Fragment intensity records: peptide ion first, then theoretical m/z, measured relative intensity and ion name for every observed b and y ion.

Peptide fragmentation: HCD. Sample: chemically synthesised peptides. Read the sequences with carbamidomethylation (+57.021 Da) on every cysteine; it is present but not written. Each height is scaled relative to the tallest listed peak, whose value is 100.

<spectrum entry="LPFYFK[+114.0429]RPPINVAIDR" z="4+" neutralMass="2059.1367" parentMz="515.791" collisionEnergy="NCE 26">
<peakList>
  <Peak mz="175.119" intensity="9" annotation="y1"/>
  <Peak mz="202.119" intensity="5" annotation="y3^2+"/>
  <Peak mz="211.144" intensity="6" annotation="b2"/>
  <Peak mz="237.637" intensity="6" annotation="y4^2+"/>
  <Peak mz="287.171" intensity="3" annotation="y5^2+"/>
  <Peak mz="290.146" intensity="18" annotation="y2"/>
  <Peak mz="344.193" intensity="2" annotation="y6^2+"/>
  <Peak mz="358.213" intensity="2" annotation="b3"/>
  <Peak mz="403.230" intensity="85" annotation="y3"/>
  <Peak mz="420.901" intensity="3" annotation="b9^3+"/>
  <Peak mz="449.261" intensity="11" annotation="y8^2+"/>
  <Peak mz="458.596" intensity="4" annotation="b10^3+"/>
  <Peak mz="474.267" intensity="92" annotation="y4"/>
  <Peak mz="496.610" intensity="18" annotation="b11^3+"/>
  <Peak mz="497.788" intensity="3" annotation="y9^2+"/>
  <Peak mz="513.963" intensity="1" annotation="y12^3+"/>
  <Peak mz="521.276" intensity="3" annotation="b4"/>
  <Peak mz="529.633" intensity="6" annotation="b12^3+"/>
  <Peak mz="533.795" intensity="2" annotation="b7^2+"/>
  <Peak mz="553.312" intensity="1" annotation="b13^3+"/>
  <Peak mz="568.318" intensity="3" annotation="y13^3+"/>
  <Peak mz="573.336" intensity="21" annotation="y5"/>
  <Peak mz="582.322" intensity="2" annotation="b8^2+"/>
  <Peak mz="617.341" intensity="6" annotation="y14^3+"/>
  <Peak mz="630.848" intensity="8" annotation="b9^2+"/>
  <Peak mz="649.691" intensity="15" annotation="y15^3+"/>
  <Peak mz="668.344" intensity="2" annotation="b5"/>
  <Peak mz="687.378" intensity="41" annotation="y6"/>
  <Peak mz="744.411" intensity="100" annotation="b11^2+"/>
  <Peak mz="770.441" intensity="3" annotation="y12^2+"/>
  <Peak mz="793.946" intensity="38" annotation="b12^2+"/>
  <Peak mz="829.464" intensity="6" annotation="b13^2+"/>
  <Peak mz="851.973" intensity="1" annotation="y13^2+"/>
</peakList>
</spectrum>

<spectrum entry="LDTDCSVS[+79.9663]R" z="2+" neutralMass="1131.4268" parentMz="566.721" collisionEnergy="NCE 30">
<peakList>
  <Peak mz="175.119" intensity="28" annotation="y1"/>
  <Peak mz="229.118" intensity="100" annotation="b2"/>
  <Peak mz="330.166" intensity="9" annotation="b3"/>
  <Peak mz="445.193" intensity="11" annotation="b4"/>
  <Peak mz="528.218" intensity="12" annotation="y4"/>
  <Peak mz="688.248" intensity="18" annotation="y5"/>
  <Peak mz="803.275" intensity="23" annotation="y6"/>
  <Peak mz="904.323" intensity="38" annotation="y7"/>
  <Peak mz="1019.350" intensity="24" annotation="y8"/>
</peakList>
</spectrum>

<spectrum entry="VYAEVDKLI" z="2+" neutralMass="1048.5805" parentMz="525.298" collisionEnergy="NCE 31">
<peakList>
  <Peak mz="132.102" intensity="19" annotation="y1"/>
  <Peak mz="245.186" intensity="7" annotation="y2"/>
  <Peak mz="263.139" intensity="77" annotation="b2"/>
  <Peak mz="334.176" intensity="16" annotation="b3"/>
  <Peak mz="373.281" intensity="15" annotation="y3"/>
  <Peak mz="463.219" intensity="12" annotation="b4"/>
  <Peak mz="488.308" intensity="14" annotation="y4"/>
  <Peak mz="562.287" intensity="5" annotation="b5"/>
  <Peak mz="587.376" intensity="20" annotation="y5"/>
  <Peak mz="677.314" intensity="3" annotation="b6"/>
  <Peak mz="716.419" intensity="20" annotation="y6"/>
  <Peak mz="787.456" intensity="100" annotation="y7"/>
  <Peak mz="805.409" intensity="9" annotation="b7"/>
  <Peak mz="918.493" intensity="15" annotation="b8"/>
  <Peak mz="950.519" intensity="5" annotation="y8"/>
</peakList>
</spectrum>

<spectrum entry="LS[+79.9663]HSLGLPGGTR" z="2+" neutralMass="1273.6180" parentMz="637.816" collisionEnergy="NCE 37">
<peakList>
  <Peak mz="175.119" intensity="10" annotation="y1"/>
  <Peak mz="281.090" intensity="2" annotation="b2"/>
  <Peak mz="390.210" intensity="3" annotation="y4"/>
  <Peak mz="487.262" intensity="77" annotation="y5"/>
  <Peak mz="497.775" intensity="5" annotation="y10^2+"/>
  <Peak mz="600.346" intensity="13" annotation="y6"/>
  <Peak mz="657.368" intensity="80" annotation="y7"/>
  <Peak mz="770.452" intensity="51" annotation="y8"/>
  <Peak mz="857.484" intensity="100" annotation="y9"/>
  <Peak mz="994.543" intensity="3" annotation="y10"/>
</peakList>
</spectrum>

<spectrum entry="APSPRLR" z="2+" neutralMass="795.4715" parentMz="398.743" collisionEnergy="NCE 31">
<peakList>
  <Peak mz="169.097" intensity="25" annotation="b2"/>
  <Peak mz="175.119" intensity="38" annotation="y1"/>
  <Peak mz="256.129" intensity="8" annotation="b3"/>
  <Peak mz="271.182" intensity="22" annotation="y4^2+"/>
  <Peak mz="288.203" intensity="7" annotation="y2"/>
  <Peak mz="314.698" intensity="16" annotation="y5^2+"/>
  <Peak mz="363.224" intensity="100" annotation="y6^2+"/>
  <Peak mz="444.304" intensity="2" annotation="y3"/>
  <Peak mz="509.283" intensity="11" annotation="b5"/>
  <Peak mz="541.357" intensity="17" annotation="y4"/>
  <Peak mz="622.367" intensity="8" annotation="b6"/>
  <Peak mz="628.389" intensity="25" annotation="y5"/>
  <Peak mz="725.442" intensity="7" annotation="y6"/>
</peakList>
</spectrum>

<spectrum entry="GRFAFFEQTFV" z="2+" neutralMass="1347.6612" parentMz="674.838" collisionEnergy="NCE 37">
<peakList>
  <Peak mz="118.086" intensity="12" annotation="y1"/>
  <Peak mz="214.130" intensity="12" annotation="b2"/>
  <Peak mz="265.155" intensity="63" annotation="y2"/>
  <Peak mz="290.156" intensity="2" annotation="b5^2+"/>
  <Peak mz="361.198" intensity="7" annotation="b3"/>
  <Peak mz="363.690" intensity="6" annotation="b6^2+"/>
  <Peak mz="428.211" intensity="7" annotation="b7^2+"/>
  <Peak mz="432.235" intensity="19" annotation="b4"/>
  <Peak mz="542.764" intensity="4" annotation="b9^2+"/>
  <Peak mz="579.304" intensity="61" annotation="b5"/>
  <Peak mz="726.372" intensity="71" annotation="b6"/>
  <Peak mz="855.415" intensity="100" annotation="b7"/>
  <Peak mz="983.473" intensity="43" annotation="b8"/>
  <Peak mz="1084.521" intensity="22" annotation="b9"/>
  <Peak mz="1231.589" intensity="3" annotation="b10"/>
</peakList>
</spectrum>

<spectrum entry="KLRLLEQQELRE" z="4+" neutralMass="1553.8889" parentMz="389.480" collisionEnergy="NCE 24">
<peakList>
  <Peak mz="148.060" intensity="7" annotation="y1"/>
  <Peak mz="209.126" intensity="2" annotation="y3^2+"/>
  <Peak mz="294.524" intensity="1" annotation="b7^3+"/>
  <Peak mz="304.162" intensity="58" annotation="y2"/>
  <Peak mz="312.731" intensity="18" annotation="b5^2+"/>
  <Peak mz="337.210" intensity="1" annotation="b8^3+"/>
  <Peak mz="337.677" intensity="2" annotation="y5^2+"/>
  <Peak mz="377.253" intensity="35" annotation="b6^2+"/>
  <Peak mz="380.224" intensity="2" annotation="b9^3+"/>
  <Peak mz="417.246" intensity="100" annotation="y3"/>
  <Peak mz="441.282" intensity="54" annotation="b7^2+"/>
  <Peak mz="469.953" intensity="1" annotation="b11^3+"/>
  <Peak mz="505.311" intensity="25" annotation="b8^2+"/>
  <Peak mz="546.288" intensity="36" annotation="y4"/>
  <Peak mz="569.833" intensity="4" annotation="b9^2+"/>
  <Peak mz="624.456" intensity="1" annotation="b5"/>
  <Peak mz="674.347" intensity="3" annotation="y5"/>
  <Peak mz="753.498" intensity="3" annotation="b6"/>
</peakList>
</spectrum>

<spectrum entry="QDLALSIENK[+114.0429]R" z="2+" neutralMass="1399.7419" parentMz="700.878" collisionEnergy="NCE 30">
<peakList>
  <Peak mz="175.119" intensity="8" annotation="y1"/>
  <Peak mz="244.093" intensity="24" annotation="b2"/>
  <Peak mz="357.177" intensity="27" annotation="b3"/>
  <Peak mz="428.214" intensity="20" annotation="b4"/>
  <Peak mz="531.300" intensity="11" annotation="y3"/>
  <Peak mz="628.330" intensity="3" annotation="b6"/>
  <Peak mz="660.342" intensity="30" annotation="y4"/>
  <Peak mz="773.426" intensity="23" annotation="y5"/>
  <Peak mz="860.458" intensity="100" annotation="y6"/>
  <Peak mz="973.543" intensity="54" annotation="y7"/>
  <Peak mz="1044.580" intensity="44" annotation="y8"/>
  <Peak mz="1157.664" intensity="14" annotation="y9"/>
  <Peak mz="1272.691" intensity="4" annotation="y10"/>
</peakList>
</spectrum>